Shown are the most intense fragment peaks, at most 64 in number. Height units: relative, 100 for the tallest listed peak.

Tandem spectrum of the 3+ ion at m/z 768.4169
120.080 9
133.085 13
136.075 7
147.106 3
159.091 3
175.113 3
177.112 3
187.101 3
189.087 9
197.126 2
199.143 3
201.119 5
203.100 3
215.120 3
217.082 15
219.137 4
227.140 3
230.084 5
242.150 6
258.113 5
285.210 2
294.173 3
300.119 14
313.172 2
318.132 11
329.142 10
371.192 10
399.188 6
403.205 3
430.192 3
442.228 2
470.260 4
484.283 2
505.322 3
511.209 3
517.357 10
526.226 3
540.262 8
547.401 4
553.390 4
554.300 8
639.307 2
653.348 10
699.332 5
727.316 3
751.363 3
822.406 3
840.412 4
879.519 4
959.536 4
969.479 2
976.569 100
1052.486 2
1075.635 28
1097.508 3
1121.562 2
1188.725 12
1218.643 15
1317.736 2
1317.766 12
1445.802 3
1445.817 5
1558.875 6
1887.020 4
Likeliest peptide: SETVNDVLQEIVPLLLHNNR - firm
Molecular formula: C100H167N29O33 | Monoisotopic mass: 2302.2281 Da | Share of listed intensity explained: 62% | Bond coverage: 12 of 19 | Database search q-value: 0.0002 | Order not shown by the fragments: S1-E2, N5-L8, N18-R20
Fragment assignments: 189.087 = a2, 197.126 = internal-VP, 217.082 = b2, 242.150 = internal-LQ, 300.119 = b3-H2O, 318.132 = b3, 371.192 = internal-LQE, 399.188 = b4-H2O, 403.205 = y3, 430.192 = internal-TVND, 442.228 = internal-NDVL, 470.260 = internal-VLQE, 540.262 = y4, 653.348 = y5, 727.316 = b7-H2O, 840.412 = b8-H2O, 879.519 = y7, 959.536 = y8-NH3, 976.569 = y8, 1075.635 = y9, 1097.508 = b10-H2O, 1188.725 = y10, 1317.766 = y11, 1445.817 = y12, 1887.020 = y16

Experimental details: Cleavage enzyme: trypsin.